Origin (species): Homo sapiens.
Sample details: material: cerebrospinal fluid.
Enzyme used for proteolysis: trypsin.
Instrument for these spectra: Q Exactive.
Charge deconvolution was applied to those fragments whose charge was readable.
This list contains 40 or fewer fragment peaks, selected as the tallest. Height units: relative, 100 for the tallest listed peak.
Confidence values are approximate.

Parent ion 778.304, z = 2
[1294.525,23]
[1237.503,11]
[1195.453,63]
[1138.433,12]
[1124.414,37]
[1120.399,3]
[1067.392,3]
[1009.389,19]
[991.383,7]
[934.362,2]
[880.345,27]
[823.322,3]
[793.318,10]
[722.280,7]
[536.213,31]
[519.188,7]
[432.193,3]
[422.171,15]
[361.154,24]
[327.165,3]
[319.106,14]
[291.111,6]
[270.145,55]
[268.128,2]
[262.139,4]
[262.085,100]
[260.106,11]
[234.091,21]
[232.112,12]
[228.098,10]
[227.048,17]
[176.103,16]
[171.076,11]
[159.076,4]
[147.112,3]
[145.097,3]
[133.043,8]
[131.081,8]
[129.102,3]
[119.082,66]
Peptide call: TC(+57.02)VADESAE(+57.02)NC(+57.02)DK (prob. 0.90)
PTMs: carbamidomethylation on C2, carbamidomethylation on E9 and carbamidomethylation on C11 | Chemical formula: C58H94N18O28S2 | Calculated mass: 1554.5926 Da | Share of listed intensity explained: 65% | Bond coverage: 11 of 12 | Protein's organism: Homo sapiens | Precursor neutral mass: 1554.593 Da | Residues whose order the peaks leave open: T1-C2
Labelled peaks:
mz,ion
129.102,y1-H2O+
131.081,internal SA-CO
133.043,imm C(cam)
147.112,y1+
159.076,internal SA
232.112,internal C(+57.02)V-CO
234.091,a2+
260.106,internal C(+57.02)V
262.085,b2+
262.139,y2+
361.154,b3+
422.171,y3+
432.193,b4+
519.188,y4-NH3+
536.213,y4+
722.280,y5+
793.318,y6+
880.345,y7+
991.383,y8-H2O+
1009.389,y8+
1124.414,y9+
1195.453,y10+
1294.525,y11+